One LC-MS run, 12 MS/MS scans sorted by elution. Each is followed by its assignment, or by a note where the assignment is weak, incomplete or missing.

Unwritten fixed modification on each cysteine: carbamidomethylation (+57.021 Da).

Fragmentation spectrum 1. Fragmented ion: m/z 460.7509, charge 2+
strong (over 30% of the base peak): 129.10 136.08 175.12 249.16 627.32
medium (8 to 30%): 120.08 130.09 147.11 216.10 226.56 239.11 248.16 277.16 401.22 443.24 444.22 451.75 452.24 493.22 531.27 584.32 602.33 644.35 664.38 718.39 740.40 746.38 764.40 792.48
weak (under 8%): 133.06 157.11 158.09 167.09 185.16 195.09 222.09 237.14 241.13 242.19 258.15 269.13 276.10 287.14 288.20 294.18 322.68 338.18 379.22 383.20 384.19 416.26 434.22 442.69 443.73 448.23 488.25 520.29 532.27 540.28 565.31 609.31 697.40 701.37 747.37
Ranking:
- YISRPER - 0.35
- another sequence or form - 0.65
Matched peaks:
175.12 → y1+
401.22 → y3+
644.35 → y5+
322.68 → y5++
379.22 → y6++
277.16 → b2+
520.29 → b4+
746.38 → b6+
157.11 → y1-H2O+
158.09 → y1-NH3+
287.14 → y2-NH3+
383.20 → y3-H2O+
384.19 → y3-NH3+
540.28 → y4-NH3+
627.32 → y5-NH3+
740.40 → y6-NH3+
249.16 → a2+
718.39 → a6+
451.75 → parent-H2O++
452.24 → parent-NH3++
136.08 → imm(Y)

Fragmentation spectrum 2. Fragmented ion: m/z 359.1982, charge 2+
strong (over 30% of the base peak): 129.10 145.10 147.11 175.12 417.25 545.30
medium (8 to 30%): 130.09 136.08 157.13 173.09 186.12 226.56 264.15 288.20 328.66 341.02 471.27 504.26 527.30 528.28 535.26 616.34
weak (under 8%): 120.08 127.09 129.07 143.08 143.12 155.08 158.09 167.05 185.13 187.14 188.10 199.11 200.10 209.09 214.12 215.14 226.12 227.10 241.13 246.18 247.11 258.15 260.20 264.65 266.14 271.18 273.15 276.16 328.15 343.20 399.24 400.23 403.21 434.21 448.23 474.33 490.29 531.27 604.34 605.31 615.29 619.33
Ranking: not identified

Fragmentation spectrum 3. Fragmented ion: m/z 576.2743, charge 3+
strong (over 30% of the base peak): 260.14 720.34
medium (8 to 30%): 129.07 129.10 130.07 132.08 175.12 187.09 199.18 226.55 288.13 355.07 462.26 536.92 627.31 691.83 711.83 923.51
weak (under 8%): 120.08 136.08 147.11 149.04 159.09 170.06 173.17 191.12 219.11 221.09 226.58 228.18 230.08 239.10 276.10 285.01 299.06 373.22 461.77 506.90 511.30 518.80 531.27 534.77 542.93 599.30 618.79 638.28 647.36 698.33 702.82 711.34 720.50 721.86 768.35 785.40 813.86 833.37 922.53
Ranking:
- TWGEGGAHECIRPTR - 0.90
Intensity explained: 49%
From protein: Reverse gyrase (rgy, A0ABX5QV74)
Order taken from the database: T1-W2, G5-A7, H8-R12, P13-T14
Matched peaks:
175.12 → y1+
373.22 → y3+
534.77 → y8++
627.31 → y11++
691.83 → y12++
720.34 → y13++
288.13 → b2+
618.79 → y11-NH3++
711.34 → y13-H2O++
711.83 → y13-NH3++
260.14 → a2+
129.07 → GA internal
159.09 → imm(W)

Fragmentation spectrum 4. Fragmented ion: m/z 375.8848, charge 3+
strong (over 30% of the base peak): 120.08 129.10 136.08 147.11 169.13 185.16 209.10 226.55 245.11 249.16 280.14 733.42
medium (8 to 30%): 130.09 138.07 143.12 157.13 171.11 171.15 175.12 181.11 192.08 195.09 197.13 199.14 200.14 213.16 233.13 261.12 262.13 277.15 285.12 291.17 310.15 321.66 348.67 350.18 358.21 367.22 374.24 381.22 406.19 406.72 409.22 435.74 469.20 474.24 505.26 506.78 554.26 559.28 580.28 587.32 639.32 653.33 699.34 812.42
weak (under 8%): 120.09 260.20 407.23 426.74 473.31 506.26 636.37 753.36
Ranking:
- LAAHPYVNIK - 0.99
Intensity explained: 22%
From protein: Large ribosomal subunit protein uL6 (rplF, A0ABX5QRQ6)
Order taken from the database: none
Matched peaks:
147.11 → y1+
260.20 → y2+
374.24 → y3+
473.31 → y4+
636.37 → y5+
733.42 → y6+
367.22 → y6++
435.74 → y7++
506.78 → y9++
129.10 → y1-H2O+
130.09 → y1-NH3+
157.13 → a2+
136.08 → imm(Y)

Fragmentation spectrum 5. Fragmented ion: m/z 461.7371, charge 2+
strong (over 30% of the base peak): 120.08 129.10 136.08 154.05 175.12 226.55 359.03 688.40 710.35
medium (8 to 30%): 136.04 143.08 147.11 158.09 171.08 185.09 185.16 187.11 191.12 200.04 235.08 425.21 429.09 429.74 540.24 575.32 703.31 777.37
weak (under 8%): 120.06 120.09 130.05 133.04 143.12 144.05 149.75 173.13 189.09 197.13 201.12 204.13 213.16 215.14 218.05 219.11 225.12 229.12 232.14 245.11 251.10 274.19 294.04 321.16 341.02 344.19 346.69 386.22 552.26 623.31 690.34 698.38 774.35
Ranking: none found

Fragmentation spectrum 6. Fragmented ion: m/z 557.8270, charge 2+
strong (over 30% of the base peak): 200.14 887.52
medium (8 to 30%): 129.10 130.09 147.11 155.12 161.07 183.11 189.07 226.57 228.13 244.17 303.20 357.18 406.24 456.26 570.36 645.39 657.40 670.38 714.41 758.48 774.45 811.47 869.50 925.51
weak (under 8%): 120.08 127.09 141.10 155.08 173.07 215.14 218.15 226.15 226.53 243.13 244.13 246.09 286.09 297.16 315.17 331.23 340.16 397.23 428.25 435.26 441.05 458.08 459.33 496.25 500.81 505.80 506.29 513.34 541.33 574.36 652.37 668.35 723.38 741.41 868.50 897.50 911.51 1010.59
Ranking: none found

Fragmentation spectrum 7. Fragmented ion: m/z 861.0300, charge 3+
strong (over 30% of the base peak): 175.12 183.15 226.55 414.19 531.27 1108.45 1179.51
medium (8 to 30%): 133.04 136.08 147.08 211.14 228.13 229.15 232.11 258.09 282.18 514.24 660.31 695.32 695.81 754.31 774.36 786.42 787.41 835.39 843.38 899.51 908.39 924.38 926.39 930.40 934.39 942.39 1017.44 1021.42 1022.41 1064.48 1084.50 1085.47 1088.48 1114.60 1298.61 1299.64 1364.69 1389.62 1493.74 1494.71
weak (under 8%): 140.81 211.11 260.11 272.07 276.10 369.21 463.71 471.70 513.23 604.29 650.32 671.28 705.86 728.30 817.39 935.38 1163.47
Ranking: no peptide assigned

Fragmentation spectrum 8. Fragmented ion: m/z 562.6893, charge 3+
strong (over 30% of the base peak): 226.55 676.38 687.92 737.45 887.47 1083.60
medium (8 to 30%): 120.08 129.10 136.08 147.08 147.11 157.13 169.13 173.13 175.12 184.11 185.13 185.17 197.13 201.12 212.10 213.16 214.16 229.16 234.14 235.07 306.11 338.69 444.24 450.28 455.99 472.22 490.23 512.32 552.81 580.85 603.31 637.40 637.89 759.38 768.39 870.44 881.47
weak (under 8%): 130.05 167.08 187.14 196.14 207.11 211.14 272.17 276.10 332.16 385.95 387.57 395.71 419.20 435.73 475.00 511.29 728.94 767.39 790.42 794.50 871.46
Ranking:
- VLVTIHAARPGILIGR - 0.90
Intensity explained: 17%
From protein: Small ribosomal subunit protein uS3 (rpsC, A0ABX5QRH3)
Order taken from the database: V1-L2, A7-G15
Matched peaks:
175.12 → y1+
512.32 → y10++
580.85 → y11++
637.40 → y12++
687.92 → y13++
737.45 → y14++
213.16 → b2+
728.94 → y14-NH3++
185.17 → a2+
637.89 → y12++ isotope
Another precursor seems to contribute: ALM(ox)SAIPVPNPEFRK [z=3] - y1+ 147.11, b2+ 185.13, b3+ 332.16, b4+ 419.20, y3+ 450.28, b5+ 490.23, b6+ 603.31, y5+ 676.38, y6+ 790.42, y7+ 887.47

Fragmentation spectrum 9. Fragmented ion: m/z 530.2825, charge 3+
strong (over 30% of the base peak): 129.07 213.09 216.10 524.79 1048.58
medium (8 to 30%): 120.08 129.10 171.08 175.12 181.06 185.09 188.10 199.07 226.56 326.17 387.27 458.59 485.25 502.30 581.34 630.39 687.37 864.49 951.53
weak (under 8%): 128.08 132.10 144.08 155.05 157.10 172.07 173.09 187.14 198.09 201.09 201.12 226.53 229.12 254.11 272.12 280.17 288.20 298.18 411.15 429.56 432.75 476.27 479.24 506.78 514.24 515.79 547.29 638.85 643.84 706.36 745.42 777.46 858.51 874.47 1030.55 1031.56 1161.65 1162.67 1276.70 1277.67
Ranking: unknown

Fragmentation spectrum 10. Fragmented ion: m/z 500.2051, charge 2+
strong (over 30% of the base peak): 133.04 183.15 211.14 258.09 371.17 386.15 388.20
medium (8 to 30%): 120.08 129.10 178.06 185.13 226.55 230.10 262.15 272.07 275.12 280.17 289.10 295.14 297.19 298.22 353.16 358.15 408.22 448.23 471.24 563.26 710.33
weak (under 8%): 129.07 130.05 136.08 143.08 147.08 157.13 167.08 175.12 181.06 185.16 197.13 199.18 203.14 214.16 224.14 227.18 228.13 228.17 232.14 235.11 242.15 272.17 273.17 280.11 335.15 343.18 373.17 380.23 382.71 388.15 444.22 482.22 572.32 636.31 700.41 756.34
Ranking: no peptide assigned

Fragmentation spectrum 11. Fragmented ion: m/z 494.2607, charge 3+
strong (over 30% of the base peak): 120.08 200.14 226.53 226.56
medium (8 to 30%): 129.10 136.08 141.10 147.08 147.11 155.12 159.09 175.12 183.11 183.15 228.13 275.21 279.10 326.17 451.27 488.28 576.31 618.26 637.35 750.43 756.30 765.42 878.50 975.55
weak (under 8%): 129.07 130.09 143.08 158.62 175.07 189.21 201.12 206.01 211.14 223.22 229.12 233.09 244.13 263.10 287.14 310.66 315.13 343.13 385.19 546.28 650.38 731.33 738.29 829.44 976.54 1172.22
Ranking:
- NIYDPLDFIDKK - 0.99
Intensity explained: 40%
From protein: M23 family peptidase (CBS1_00950, A0ABX5QPQ8)
Order taken from the database: N1-I2, Y3-D4, F8-D10
Matched peaks:
147.11 → y1+
275.21 → y2+
650.38 → y5+
765.42 → y6+
878.50 → y7+
975.55 → y8+
488.28 → y8++
228.13 → b2+
129.10 → y1-H2O+
130.09 → y1-NH3+
200.14 → a2+
326.17 → DPL internal
120.08 → imm(F)
136.08 → imm(Y)

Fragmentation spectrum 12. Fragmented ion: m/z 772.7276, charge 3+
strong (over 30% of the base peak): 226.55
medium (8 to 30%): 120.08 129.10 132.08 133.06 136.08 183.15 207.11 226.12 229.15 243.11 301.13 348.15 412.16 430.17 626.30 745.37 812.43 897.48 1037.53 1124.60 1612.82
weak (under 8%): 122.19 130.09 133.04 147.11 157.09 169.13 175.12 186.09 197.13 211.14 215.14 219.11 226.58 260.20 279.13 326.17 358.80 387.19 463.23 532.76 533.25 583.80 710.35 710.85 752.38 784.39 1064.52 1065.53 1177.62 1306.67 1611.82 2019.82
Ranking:
- GGQPIDHPQVYNILETMYLK - 0.90
Intensity explained: 26%
From protein: Class I SAM-dependent rRNA methyltransferase (CBS1_01680, A0ABX5QQE6)
Order taken from the database: G1-Q3, P4-H7, P8-Y11, N12-I13, E15-Y18
Matched peaks:
147.11 → y1+
260.20 → y2+
784.39 → y6+
897.48 → y7+
1124.60 → y9+
1611.82 → y13+
1037.53 → y17++
243.11 → b3+
710.35 → b13++
129.10 → y1-H2O+
130.09 → y1-NH3+
326.17 → PID internal
463.23 → PIDH internal
136.08 → imm(Y)
710.85 → b13++ isotope
1612.82 → y13+ isotope

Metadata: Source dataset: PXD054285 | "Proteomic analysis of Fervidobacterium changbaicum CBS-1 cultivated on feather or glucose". Taxonomy: Fervidobacterium changbaicum. Conditions of this sample: strain: CBS-1; genome: CP026721. The proteins were cleaved with trypsin. Run on Orbitrap Exploris 480.